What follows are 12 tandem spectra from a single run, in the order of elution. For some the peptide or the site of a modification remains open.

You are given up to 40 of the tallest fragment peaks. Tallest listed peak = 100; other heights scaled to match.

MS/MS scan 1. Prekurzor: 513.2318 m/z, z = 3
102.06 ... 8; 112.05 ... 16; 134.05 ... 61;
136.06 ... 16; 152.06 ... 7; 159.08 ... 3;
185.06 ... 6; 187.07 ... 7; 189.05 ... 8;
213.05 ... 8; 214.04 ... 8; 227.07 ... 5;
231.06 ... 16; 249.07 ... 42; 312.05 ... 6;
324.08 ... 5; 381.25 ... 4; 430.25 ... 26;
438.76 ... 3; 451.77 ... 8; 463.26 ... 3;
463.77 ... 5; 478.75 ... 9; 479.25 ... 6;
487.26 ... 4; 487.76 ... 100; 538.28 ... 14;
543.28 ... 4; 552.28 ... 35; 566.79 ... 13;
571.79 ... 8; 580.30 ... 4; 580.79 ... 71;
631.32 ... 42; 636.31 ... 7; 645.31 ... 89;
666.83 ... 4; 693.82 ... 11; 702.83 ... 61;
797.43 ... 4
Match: [TMT6plex]-KRETDDEGEDD (0.75); K[TMT6plex]RETDDEGEDD (0.15)
Source protein: Acidic leucine-rich nuclear phosphoprotein 32 family member B (ANP32B, Q92688)
Fragment matches, assuming the first: [(487.76, "b6^2+"), (645.31, "b9^2+"), (580.79, "b8^2+"), (702.83, "b10^2+"), (134.05, "y1"), (249.07, "y2"), (552.28, "b7^2+"), (430.25, "b5^2+"), (231.06, "y2-H2O"), (693.82, "b10-H2O^2+"), (478.75, "b6-H2O^2+"), (571.79, "b8-H2O^2+"), (102.06, "Imm-E"), (636.31, "b9-H2O^2+"), (187.07, "EG internal"), (479.25, "b6-NH3^2+"), (543.28, "b7-H2O^2+"), (159.08, "EG-CO internal")]

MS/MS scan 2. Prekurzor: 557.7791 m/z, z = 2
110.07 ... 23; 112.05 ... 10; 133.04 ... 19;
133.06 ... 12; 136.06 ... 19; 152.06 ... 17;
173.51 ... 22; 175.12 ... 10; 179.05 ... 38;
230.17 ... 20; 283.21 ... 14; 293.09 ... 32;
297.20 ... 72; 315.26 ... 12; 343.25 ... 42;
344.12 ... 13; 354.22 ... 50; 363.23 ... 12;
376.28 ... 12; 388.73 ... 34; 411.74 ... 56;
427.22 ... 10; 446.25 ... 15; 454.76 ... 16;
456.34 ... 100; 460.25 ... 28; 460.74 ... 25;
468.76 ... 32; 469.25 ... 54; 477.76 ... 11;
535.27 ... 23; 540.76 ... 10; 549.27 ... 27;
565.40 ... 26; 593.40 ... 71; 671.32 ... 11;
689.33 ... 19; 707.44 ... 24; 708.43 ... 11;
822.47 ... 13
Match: [TMT6plex]-IIHNN[Deamidated]NC[Carbamidomethyl] (0.98)
Molecular formula: C43[13C]4H76N13[15N]O15S; Calculated mass: 1113.5440 Da; Error: -0.3 ppm; Source protein: Prolactin (PRL, P01236); Residues the ladder does not order: none
Fragment matches: [(456.34, "b2"), (593.40, "b3"), (411.74, "b5^2+"), (354.22, "b4^2+"), (343.25, "b1"), (179.05, "y1"), (293.09, "y2"), (468.76, "b6^2+"), (460.25, "b6-NH3^2+"), (549.27, "precursor-NH3^2+"), (565.40, "a3"), (707.44, "b4"), (110.07, "Imm-H"), (230.17, "tag ion"), (133.04, "Imm-C(cam)"), (822.47, "b5"), (344.12, "NN[Deamidated]N internal"), (315.26, "a1")]

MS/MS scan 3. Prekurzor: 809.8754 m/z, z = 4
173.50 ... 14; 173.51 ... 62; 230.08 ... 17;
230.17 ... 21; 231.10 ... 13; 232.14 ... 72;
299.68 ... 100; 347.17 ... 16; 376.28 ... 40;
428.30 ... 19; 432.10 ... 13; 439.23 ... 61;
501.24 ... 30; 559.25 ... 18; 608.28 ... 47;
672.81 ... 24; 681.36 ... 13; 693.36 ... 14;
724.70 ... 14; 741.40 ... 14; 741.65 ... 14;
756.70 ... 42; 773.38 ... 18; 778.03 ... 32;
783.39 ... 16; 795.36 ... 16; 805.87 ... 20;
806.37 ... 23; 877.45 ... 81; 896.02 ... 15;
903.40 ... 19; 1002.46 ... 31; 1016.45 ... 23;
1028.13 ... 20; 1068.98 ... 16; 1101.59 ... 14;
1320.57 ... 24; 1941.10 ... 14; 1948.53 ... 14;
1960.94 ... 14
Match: [TMT6plex]-RPDGEGC[Carbamidomethyl]VDENEC[Carbamidomethyl]QTK[TMT6plex]PGIC[Carbamidomethyl]EN[Deamidated]GR (0.90)
Molecular formula: C123[13C]8H212N38[15N]2O49S3; Calculated mass: 3235.4698 Da; Error: +0.8 ppm; Source protein: Fibrillin-1 (FBN1, P35555); Residues the ladder does not order: R1-D3, G4-C7, N11-Q14, T15-K16, P17-E21, G23-R24
Fragment matches: [(299.68, "b3^2+"), (232.14, "y2"), (608.28, "b9^2+"), (1002.46, "b22^3+"), (501.24, "b7^2+"), (672.81, "b10^2+"), (230.17, "tag ion"), (903.40, "y8"), (347.17, "y3"), (1068.98, "y16^2+"), (681.36, "y10^2+")]

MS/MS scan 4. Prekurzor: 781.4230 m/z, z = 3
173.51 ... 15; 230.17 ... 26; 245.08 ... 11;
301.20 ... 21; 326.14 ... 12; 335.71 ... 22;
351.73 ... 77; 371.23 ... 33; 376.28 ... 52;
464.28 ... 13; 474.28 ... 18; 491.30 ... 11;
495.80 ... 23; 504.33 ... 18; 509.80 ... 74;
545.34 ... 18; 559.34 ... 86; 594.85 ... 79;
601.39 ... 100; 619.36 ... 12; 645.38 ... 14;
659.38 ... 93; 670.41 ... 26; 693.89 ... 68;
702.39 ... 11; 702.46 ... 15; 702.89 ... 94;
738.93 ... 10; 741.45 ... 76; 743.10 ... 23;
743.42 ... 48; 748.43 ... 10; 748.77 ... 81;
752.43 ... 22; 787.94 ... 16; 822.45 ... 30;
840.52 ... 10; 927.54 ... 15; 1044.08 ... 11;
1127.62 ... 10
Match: [TMT6plex]-K[TMT6plex]N[Deamidated]GSTAVAESVAS[Phospho]PQK[TMT6plex] (0.90)
Molecular formula: C89[13C]12H172N22[15N]3O35P; Calculated mass: 2341.2499 Da; Error: -1.2 ppm; Source protein: TP53-binding protein 1 (TP53BP1, Q12888); Residues the ladder does not order: K1-N2, G3-T5
Fragment matches: [(601.39, "y3"), (702.89, "b10^2+"), (659.38, "b9^2+"), (559.34, "b7^2+"), (748.77, "precursor-H3PO4^3+"), (594.85, "b8^2+"), (351.73, "b2^2+"), (741.45, "y5-H3PO4"), (509.80, "b6^2+"), (693.89, "b10-H2O^2+"), (376.28, "y1"), (743.42, "b11-H2O^2+"), (371.23, "y5-H3PO4^2+"), (822.45, "b13-H3PO4^2+"), (670.41, "y4-H3PO4"), (230.17, "tag ion"), (752.43, "b11^2+"), (335.71, "y4-H3PO4^2+"), (301.20, "y3^2+"), (474.28, "b5^2+"), (504.33, "y2"), (787.94, "b12^2+"), (927.54, "y7-H3PO4"), (702.46, "b2"), (464.28, "y7-H3PO4^2+"), (840.52, "y6-H3PO4"), (1127.62, "y9-H3PO4")]

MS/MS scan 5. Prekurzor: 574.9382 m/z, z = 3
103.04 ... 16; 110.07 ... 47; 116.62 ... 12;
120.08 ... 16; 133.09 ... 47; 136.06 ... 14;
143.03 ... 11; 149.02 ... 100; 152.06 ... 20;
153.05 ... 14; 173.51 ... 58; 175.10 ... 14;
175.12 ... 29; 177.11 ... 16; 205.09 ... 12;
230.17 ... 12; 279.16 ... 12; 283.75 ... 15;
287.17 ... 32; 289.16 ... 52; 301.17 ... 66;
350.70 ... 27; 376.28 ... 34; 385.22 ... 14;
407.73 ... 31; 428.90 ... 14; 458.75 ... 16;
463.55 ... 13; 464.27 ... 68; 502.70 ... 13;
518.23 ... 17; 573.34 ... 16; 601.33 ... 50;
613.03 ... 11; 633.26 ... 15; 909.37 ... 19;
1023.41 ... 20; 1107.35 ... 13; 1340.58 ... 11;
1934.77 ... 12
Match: [TMT6plex]-SFHVNFEDNDNR (0.99)
Molecular formula: C71[13C]4H108N21[15N]O25; Calculated mass: 1721.7961 Da; Error: -1.9 ppm; Source protein: Carbonic anhydrase 1 (CA1, P00915); Residues the ladder does not order: S1-F2, F6-E7, N9-D10
Fragment matches: [(464.27, "b2"), (301.17, "b3^2+"), (289.16, "y2"), (601.33, "b3"), (110.07, "Imm-H"), (407.73, "b5^2+"), (175.12, "y1"), (350.70, "b4^2+"), (1023.41, "y8"), (909.37, "y7"), (518.23, "y4"), (120.08, "Imm-F"), (573.34, "a3"), (633.26, "y5"), (230.17, "tag ion")]

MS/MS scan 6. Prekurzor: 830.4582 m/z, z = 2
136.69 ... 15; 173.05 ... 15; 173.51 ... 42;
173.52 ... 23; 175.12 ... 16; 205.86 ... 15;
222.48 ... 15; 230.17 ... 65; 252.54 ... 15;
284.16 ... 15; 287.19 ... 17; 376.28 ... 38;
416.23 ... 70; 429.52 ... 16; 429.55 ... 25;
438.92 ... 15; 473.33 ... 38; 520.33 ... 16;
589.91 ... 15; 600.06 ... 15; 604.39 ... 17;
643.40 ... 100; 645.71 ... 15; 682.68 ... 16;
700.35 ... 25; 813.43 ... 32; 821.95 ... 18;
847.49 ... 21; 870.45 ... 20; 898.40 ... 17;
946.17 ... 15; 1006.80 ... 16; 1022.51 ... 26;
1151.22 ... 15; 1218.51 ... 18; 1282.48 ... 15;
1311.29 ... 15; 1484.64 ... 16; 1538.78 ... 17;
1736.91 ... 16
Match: [TMT6plex]-GEP[Oxidation]GNIGFP[Oxidation]GPK[TMT6plex] (0.70); something unlisted (0.30)
Fragment matches: [(643.40, "y4"), (416.23, "b2"), (230.17, "tag ion"), (473.33, "y2"), (376.28, "y1"), (813.43, "b6"), (700.35, "b5"), (847.49, "y6"), (870.45, "b7"), (821.95, "precursor-NH3^2+"), (287.19, "b1")]

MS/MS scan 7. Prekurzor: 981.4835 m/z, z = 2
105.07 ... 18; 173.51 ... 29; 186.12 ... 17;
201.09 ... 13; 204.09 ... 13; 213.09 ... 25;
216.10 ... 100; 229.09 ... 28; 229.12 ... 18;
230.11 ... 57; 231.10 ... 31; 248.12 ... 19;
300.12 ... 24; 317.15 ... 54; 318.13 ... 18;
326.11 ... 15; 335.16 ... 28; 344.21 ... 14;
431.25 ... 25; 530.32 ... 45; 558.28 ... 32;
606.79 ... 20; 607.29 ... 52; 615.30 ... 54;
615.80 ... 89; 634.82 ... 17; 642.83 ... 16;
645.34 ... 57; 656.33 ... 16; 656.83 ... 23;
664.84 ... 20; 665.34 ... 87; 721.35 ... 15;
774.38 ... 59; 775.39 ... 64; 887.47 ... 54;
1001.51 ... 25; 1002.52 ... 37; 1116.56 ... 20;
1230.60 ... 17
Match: [TMT6plex]-NSVDELNNNVEAVSQT (0.99)
Molecular formula: C77[13C]4H133N22[15N]O33; Calculated mass: 1960.9541 Da; Error: -0.8 ppm; Source protein: Fibrinogen beta chain (FGB, P02675); Residues the ladder does not order: N8-V13, Q15-T16
Fragment matches: [(774.38, "b5"), (230.11, "y2-H2O"), (645.34, "b4"), (317.15, "y3-H2O"), (887.47, "b6"), (530.32, "b3"), (231.10, "y2-NH3"), (335.16, "y3"), (431.25, "b2"), (1001.51, "b7"), (248.12, "y2"), (318.13, "y3-NH3"), (344.21, "b1")]

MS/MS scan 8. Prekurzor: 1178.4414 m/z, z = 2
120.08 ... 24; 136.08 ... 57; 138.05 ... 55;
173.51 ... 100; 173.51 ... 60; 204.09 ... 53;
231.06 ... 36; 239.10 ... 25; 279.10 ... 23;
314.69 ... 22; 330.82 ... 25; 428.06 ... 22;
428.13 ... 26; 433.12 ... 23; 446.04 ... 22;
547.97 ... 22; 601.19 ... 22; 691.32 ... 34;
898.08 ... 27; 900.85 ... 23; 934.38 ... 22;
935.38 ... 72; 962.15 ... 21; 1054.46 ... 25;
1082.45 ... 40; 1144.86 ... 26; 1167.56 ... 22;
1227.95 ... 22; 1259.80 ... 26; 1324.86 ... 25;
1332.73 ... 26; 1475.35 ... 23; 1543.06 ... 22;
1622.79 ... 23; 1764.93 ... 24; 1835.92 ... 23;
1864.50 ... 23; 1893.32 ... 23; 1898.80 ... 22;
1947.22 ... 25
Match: [TMT6plex]-DSGSDEDFLMEDDDDSDYG (0.60); something unlisted (0.40)
Fragment matches: [(935.38, "b7"), (136.08, "Imm-Y"), (1082.45, "b8"), (691.32, "b5"), (1054.46, "a8"), (239.10, "y2"), (120.08, "Imm-F"), (433.12, "DDDS internal")]

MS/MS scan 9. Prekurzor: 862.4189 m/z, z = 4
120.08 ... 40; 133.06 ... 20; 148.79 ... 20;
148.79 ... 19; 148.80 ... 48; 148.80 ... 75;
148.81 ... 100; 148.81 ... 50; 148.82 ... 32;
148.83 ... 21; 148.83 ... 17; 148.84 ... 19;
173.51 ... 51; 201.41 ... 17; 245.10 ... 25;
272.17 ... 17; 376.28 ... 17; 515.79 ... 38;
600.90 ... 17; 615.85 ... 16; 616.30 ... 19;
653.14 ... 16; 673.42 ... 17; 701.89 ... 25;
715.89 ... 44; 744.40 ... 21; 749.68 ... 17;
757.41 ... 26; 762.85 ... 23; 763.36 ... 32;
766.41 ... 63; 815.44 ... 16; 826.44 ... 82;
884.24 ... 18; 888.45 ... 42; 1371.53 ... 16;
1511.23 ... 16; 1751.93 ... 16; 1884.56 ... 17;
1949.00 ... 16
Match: [TMT6plex]-AC[Carbamidomethyl]K[TMT6plex]PDLSAETPM[Oxidation]FPGN[Deamidated]GDEQPLTENPR (0.85); [TMT6plex]-AC[Carbamidomethyl]K[TMT6plex]PDLSAETPM[Oxidation]FPGNGDEQ[Deamidated]PLTENPR (0.05)
Molecular formula: C141[13C]8H234N36[15N]2O51S2; Calculated mass: 3445.6536 Da; Error: -2.1 ppm; Source protein: Pro-opiomelanocortin (POMC, P01189); Residues the ladder does not order: A1-D5, L6-S7, A8-E9, P11-M12, P14-Q20, P21-L22, T23-N25, P26-R27
Fragment matches, assuming the first: [(826.44, "y7"), (766.41, "b10^2+"), (715.89, "b9^2+"), (888.45, "b12^2+"), (120.08, "Imm-F"), (515.79, "b5^2+"), (763.36, "y14^2+ M+1"), (757.41, "b10-H2O^2+"), (762.85, "y14^2+"), (616.30, "y5"), (272.17, "y2"), (615.85, "b7^2+")]

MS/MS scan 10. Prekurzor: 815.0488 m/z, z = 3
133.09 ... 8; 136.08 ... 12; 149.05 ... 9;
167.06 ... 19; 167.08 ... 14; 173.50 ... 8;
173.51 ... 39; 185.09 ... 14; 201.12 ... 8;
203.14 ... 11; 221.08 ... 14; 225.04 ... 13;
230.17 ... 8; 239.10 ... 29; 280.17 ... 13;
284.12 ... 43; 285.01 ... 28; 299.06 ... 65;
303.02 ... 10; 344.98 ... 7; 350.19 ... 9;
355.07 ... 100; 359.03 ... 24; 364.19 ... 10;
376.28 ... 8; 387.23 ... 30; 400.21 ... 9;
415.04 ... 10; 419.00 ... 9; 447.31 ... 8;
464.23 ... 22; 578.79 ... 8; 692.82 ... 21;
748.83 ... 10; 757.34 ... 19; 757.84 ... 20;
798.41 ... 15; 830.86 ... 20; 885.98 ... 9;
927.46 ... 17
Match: [TMT6plex]-SHC[Carbamidomethyl]IAEVENDEM[Oxidation]PADLPSLA (0.85); something unlisted (0.15)
Molecular formula: C99[13C]4H164N25[15N]O38S2; Calculated mass: 2442.1246 Da; Error: -0.0 ppm; Source protein: Albumin (ALB, P02768); Residues the ladder does not order: S1-I4, V7-D10, P13-L16, P17-S18, L19-A20
Fragment matches: [(284.12, "PAD internal"), (387.23, "y4"), (464.23, "b6^2+"), (692.82, "b10^2+"), (757.84, "b11^2+ M+1"), (830.86, "b12^2+"), (757.34, "b11^2+"), (927.46, "b6"), (798.41, "b5"), (203.14, "y2"), (364.19, "b4^2+"), (748.83, "b11-NH3^2+"), (230.17, "tag ion")]

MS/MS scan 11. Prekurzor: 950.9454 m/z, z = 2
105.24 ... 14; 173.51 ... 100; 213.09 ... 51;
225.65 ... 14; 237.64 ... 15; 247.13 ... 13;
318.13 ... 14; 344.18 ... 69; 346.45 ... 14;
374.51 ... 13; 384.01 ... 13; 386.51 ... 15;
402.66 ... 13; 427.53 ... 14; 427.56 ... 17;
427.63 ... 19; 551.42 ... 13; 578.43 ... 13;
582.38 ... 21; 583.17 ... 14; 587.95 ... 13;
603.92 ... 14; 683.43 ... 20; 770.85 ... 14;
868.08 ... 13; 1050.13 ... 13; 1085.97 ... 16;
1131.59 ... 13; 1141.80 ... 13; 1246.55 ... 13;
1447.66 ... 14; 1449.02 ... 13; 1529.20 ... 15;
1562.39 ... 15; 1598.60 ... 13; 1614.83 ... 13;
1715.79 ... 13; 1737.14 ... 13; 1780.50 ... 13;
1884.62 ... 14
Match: [TMT6plex]-APLATGEDDDDEVPDL (0.60); something unlisted (0.40)
Fragment matches: [(344.18, "y3"), (582.38, "b4"), (683.43, "b5"), (247.13, "y2")]

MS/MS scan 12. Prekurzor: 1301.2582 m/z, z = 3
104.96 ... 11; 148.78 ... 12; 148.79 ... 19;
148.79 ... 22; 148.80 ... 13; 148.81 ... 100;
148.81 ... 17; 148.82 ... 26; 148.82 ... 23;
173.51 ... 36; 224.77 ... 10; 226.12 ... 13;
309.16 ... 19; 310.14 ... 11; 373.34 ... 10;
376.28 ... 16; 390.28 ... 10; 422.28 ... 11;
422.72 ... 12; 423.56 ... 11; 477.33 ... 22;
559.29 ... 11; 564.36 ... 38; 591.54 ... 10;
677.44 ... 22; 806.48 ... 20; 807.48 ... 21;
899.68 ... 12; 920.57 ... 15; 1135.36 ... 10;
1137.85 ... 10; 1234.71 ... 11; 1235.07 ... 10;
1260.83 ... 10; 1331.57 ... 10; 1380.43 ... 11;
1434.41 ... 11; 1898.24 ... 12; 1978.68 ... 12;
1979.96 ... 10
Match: [TMT6plex]-EAEGTEEGGEEEDDEEM[Oxidation]DPQTIDSLIELSTK[TMT6plex] with an M+2 precursor (0.45); [TMT6plex]-EAEGTEEGGEEEDDEEMDP[Oxidation]QTIDSLIELSTK[TMT6plex] with an M+2 precursor (0.10); something unlisted (0.45)
Fragment matches, assuming the first: [(564.36, "y3"), (677.44, "y4"), (477.33, "y2"), (807.48, "y5 M+1"), (806.48, "y5"), (376.28, "y1"), (559.29, "b3"), (1234.71, "y9")]

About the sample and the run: Taxon: Homo sapiens. Sample conditions: material: pituitary tumour tissue; clinical group: non-functioning pituitary tumour; extract: TiO2 phosphopeptide enrichment; tmt channels: non-invasive/non-recurrent (126), invasive (127, 129), recurrent (130); fraction: bRPLC fraction 6. For digestion, trypsin was used. The spectra come from LTQ Orbitrap, and fragmentation was by HCD.